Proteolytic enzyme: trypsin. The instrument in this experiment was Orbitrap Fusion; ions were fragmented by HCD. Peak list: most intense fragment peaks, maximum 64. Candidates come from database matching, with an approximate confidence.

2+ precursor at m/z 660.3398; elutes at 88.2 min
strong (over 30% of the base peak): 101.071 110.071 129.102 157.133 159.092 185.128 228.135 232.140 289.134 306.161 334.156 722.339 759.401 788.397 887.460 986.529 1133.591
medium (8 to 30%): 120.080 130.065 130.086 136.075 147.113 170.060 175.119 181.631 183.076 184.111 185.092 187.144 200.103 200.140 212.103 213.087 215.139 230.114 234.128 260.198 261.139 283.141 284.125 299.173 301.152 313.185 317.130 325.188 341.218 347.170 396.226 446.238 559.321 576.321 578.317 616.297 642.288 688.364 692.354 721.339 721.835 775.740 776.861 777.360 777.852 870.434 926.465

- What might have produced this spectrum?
  WFVQAELVN[Deamidated]GR 99%

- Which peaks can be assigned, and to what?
  y9 at 986.529, a2 at 306.161, y8 at 887.460, y7 at 759.401, b2 at 334.156, y2 at 232.140, imm. Q at 101.071, imm. W at 159.092, y10 at 1133.591, y6 at 688.364, y5 at 559.321, y8-NH3 at 870.434, imm. F at 120.080, VQA internal at 299.173, y1 at 175.119, y3 at 347.170, y4 at 446.238

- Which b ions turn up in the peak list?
  b2.

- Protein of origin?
  Chlorophyll a-b binding protein 4, chloroplastic (LHCA4, P27521), residues 91 to 101.

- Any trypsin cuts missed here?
  No missed sites.